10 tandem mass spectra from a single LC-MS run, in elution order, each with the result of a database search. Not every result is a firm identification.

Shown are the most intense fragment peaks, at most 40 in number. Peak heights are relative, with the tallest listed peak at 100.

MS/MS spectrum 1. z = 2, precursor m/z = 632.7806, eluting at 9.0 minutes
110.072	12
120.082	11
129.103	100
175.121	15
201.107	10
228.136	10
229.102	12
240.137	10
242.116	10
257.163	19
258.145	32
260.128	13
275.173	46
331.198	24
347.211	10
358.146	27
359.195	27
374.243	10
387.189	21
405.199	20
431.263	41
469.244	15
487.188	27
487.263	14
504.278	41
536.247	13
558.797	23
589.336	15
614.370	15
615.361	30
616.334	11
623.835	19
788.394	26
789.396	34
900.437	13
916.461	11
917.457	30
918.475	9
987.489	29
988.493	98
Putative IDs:
#1 EAADDAAVEAM[+15.9949]R (possible, 60%)
#2 anything else (possible, 40%)
Assigned peaks: 175.121 y1

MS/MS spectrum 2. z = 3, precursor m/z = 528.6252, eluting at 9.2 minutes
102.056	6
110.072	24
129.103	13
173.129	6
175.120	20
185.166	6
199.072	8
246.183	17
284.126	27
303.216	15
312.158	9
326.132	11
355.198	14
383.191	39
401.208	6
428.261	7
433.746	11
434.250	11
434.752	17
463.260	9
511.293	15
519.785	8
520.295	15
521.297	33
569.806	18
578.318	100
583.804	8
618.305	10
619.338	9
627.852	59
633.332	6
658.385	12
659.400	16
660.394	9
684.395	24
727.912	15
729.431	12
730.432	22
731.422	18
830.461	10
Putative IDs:
#1 ESLVNGEEGRKPLR (confident, 99%)
Modifications: none
Matched intensity: 44%
Assigned peaks: 102.056 a1; 175.120 y1; 199.072 b2-H2O; 312.158 b3-H2O; 428.261 y7^2; 521.297 y9^2; 569.806 y10-NH3^2; 578.318 y10^2; 619.338 y11-NH3^2; 627.852 y11^2; 684.395 y12^2; 727.912 y13^2

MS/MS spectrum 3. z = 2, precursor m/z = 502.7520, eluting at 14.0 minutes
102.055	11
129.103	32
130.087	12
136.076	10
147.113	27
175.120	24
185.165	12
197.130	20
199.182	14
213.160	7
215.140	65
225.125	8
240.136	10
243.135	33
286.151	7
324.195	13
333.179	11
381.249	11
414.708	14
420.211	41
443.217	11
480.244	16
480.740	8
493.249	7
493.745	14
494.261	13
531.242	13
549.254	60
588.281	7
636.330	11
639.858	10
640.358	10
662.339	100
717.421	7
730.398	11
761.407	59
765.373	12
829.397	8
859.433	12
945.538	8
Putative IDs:
#1 [-17.0265]-QKEGFWAR (probable, 90%)
Modifications: cyclisation to pyroglutamate on the N-terminus
Matched intensity: 11%
Assigned peaks: 102.055 imm. E; 175.120 y1; 240.136 b2; 493.745 precursor-H2O^2; 636.330 y5; 765.373 y6

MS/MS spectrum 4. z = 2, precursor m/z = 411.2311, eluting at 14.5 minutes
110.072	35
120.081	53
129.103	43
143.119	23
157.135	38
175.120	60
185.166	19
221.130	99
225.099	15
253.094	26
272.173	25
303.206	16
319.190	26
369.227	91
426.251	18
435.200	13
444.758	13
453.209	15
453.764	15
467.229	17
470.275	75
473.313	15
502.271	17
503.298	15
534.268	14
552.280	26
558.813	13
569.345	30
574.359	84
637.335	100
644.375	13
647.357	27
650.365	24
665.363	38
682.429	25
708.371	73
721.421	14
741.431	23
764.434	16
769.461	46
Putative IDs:
#1 LAGLYER (probable, 95%)
Modifications: none
Matched intensity: 21%
Assigned peaks: 157.135 a2; 175.120 y1; 467.229 y3; 637.335 y5; 708.371 y6
Looks chimeric with: VLDHSLVTPPR, 3+, precursor 411.91. Ions: 272.173 y2; 369.227 y3; 470.275 y4; 552.280 b5; 569.345 y5; 665.363 b6; 682.429 y6; 764.434 b7; 769.461 y7

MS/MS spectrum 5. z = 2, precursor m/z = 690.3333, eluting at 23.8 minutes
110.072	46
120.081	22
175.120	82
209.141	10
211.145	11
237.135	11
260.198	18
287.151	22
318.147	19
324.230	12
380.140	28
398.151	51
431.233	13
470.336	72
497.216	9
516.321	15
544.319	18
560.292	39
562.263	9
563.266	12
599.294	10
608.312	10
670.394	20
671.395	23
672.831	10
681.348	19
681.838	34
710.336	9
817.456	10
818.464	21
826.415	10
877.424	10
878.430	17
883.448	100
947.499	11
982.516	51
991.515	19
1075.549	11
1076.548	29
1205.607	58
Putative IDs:
#1 EMHVGNLYFNR (confident, 99%)
Modifications: none
Matched intensity: 46%
Assigned peaks: 110.072 imm. H; 120.081 imm. F; 175.120 y1; 209.141 int HV-CO; 237.135 int HV; 380.140 b3-H2O; 398.151 b3; 497.216 b4; 560.292 y9^2; 599.294 y4; 883.448 y7; 982.516 y8
Looks chimeric with: FREEFPAIVDR, 2+, precursor 689.86. Ions: 562.263 b4; 670.394 y6; 817.456 y7; 877.424 b7; 1075.549 y9

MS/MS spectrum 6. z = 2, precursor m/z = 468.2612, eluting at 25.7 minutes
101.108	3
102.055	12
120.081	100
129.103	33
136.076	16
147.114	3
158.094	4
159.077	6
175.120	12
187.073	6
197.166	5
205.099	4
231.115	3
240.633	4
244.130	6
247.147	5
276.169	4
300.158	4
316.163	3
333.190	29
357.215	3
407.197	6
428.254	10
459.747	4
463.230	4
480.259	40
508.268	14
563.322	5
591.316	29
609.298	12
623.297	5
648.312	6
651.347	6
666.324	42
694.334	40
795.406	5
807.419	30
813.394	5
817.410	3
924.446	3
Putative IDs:
#1 KLADWFR (confident, 99%)
Modifications: none
Matched intensity: 45%
Assigned peaks: 101.108 a1; 120.081 imm. F; 158.094 y1-NH3; 159.077 int AD-CO; 175.120 y1; 187.073 int AD; 300.158 int LAD; 428.254 b4; 459.747 precursor-NH3^2; 508.268 y3; 623.297 y4; 694.334 y5; 807.419 y6
Looks chimeric with: KDLAYFGEFGTR, 3+, precursor 468.57. Ions: 244.130 b2; 276.169 y2; 333.190 y3; 357.215 b3; 480.259 y4; 591.316 b5; 609.298 y5; 666.324 y6; 795.406 b7; 813.394 y7; 924.446 b8

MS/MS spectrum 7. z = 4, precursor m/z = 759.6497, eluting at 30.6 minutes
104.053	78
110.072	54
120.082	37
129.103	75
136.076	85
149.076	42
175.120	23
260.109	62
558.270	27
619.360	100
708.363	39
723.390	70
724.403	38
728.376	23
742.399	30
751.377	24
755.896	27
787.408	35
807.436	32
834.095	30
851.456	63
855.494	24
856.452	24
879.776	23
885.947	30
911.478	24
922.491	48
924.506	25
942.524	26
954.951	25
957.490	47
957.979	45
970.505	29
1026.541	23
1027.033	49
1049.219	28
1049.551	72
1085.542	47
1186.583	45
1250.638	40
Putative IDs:
#1 AAAEKTGLISLADDSGLEADALAGAPGVHSAR with an M+1 precursor (likely, 80%)
#2 anything else (unlikely, 20%)
Assigned peaks: 110.072 imm. H; 175.120 y1; 723.390 y7; 724.403 b8-H2O; 742.399 b8; 787.408 y17-H2O^2; 807.436 b17^2; 851.456 y9; 855.494 b9; 922.491 y10; 924.506 b10-H2O; 942.524 b10; 954.951 y20^2

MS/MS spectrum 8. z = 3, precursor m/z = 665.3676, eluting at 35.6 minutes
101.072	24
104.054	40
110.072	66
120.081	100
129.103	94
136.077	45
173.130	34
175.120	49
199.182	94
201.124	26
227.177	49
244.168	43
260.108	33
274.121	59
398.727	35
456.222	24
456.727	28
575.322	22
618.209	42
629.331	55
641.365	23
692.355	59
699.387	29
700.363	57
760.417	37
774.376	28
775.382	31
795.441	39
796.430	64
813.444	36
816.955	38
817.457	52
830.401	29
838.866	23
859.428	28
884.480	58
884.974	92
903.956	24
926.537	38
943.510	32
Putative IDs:
#1 IIMQLDPEKILAPDELR (probable, 90%)
Modifications: none
Matched intensity: 34%
Assigned peaks: 101.072 imm. Q; 104.054 imm. M; 175.120 y1; 199.182 a2; 227.177 b2; 629.331 y5; 700.363 y6; 795.441 y7-H2O; 796.430 y7-NH3; 813.444 y7; 884.480 y15^2; 926.537 y8

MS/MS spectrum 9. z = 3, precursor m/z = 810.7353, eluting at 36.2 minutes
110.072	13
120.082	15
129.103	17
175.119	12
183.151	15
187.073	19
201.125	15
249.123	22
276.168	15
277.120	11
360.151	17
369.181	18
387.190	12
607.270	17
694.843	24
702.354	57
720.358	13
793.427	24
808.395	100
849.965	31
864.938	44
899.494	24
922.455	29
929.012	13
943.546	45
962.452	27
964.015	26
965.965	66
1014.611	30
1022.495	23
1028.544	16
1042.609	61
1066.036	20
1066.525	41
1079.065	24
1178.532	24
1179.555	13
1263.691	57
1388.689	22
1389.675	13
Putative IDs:
#1 GELSLSDLPDFPAAEVEEEARR (probable, 90%)
Modifications: none
Matched intensity: 36%
Assigned peaks: 120.082 imm. F; 175.119 y1; 187.073 b2; 369.181 b4-H2O; 387.190 b4; 702.354 y12^2; 808.395 y14^2; 864.938 y15^2; 922.455 y16^2; 965.965 y17^2; 1066.036 y19^2
Looks chimeric with: VLVRVDFNVPLSEGGQITDDTR, 3+, precursor 810.77. Ions: 276.168 y2; 607.270 y5; 720.358 y6; 943.546 b8; 1042.609 b9; 1178.532 y11

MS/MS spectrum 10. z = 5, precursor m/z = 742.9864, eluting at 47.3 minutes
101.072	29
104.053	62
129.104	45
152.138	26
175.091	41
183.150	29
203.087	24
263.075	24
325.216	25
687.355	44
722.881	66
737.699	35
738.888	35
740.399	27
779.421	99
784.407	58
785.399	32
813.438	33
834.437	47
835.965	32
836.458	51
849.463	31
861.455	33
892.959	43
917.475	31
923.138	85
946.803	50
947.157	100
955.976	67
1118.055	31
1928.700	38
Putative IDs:
#1 TEHMFMDPVRIPIVQDMILAQNLSEREDALAK (possible, 60%)
#2 anything else (possible, 40%)
Assigned peaks: 101.072 imm. Q; 104.053 imm. M; 129.104 y1-H2O; 687.355 y12^2; 722.881 y13^2; 779.421 y14^2; 784.407 b13^2; 835.965 y15^2

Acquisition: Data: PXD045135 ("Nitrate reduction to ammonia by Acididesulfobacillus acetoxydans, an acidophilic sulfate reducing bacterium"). The sample originates from Acididesulfobacillus acetoxydans. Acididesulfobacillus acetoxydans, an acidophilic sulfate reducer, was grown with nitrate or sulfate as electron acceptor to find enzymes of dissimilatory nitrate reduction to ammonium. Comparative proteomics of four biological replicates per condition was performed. Recorded for this sample: strain: DSM 29876; material: cells; medium: anoxic basal medium with glycerol and yeast extract; time: mid-exponential phase; treatment: nitrate as electron acceptor (20 mM nitrate). Cleaved with trypsin. Spectra were recorded on Orbitrap Exploris 480 using HCD fragmentation.